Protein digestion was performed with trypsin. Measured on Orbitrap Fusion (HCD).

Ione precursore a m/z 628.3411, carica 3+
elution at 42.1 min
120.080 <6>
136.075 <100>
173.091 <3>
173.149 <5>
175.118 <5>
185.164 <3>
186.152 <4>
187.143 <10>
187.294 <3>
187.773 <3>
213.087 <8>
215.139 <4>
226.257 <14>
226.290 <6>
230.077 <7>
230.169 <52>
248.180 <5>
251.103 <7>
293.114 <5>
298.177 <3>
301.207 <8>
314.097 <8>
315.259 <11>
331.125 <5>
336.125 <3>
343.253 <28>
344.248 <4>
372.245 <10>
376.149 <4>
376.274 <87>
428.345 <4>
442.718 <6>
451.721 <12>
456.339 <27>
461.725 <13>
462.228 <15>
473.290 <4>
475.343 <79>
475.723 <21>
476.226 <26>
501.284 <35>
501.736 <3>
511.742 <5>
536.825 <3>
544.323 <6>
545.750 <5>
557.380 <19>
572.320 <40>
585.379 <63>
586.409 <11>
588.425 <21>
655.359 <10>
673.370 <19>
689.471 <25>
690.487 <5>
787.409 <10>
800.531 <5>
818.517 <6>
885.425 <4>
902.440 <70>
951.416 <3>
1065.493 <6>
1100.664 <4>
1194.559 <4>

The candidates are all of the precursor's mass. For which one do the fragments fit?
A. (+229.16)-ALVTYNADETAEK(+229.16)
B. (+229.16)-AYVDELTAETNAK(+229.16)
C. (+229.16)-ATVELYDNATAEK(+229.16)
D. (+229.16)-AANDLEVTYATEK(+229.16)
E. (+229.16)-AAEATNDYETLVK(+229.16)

Option: E; peptide: (+229.16)-AAEATNDYETLVK(+229.16).

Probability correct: 0.99
Annotated peaks: 136.075: imm(Y) | 376.274: y1 | 475.343: y2 | 902.440: b7 | 230.169: intact tag | 572.320: b4 | 501.284: b3 | 689.471: y4 | 588.425: y3 | 673.370: b5 | 655.359: b5-18 | 372.245: b2 | 187.143: internal TL-28 | 787.409: b6 | 301.207: b1 | 230.077: internal ND | 818.517: y5 | 1065.493: b8 | 331.125: internal TND | 293.114: internal YE | 885.425: b7-17 | 473.290: a3 | 344.248: a2 | 215.139: internal TL | 1194.559: b9 | 173.091: internal AT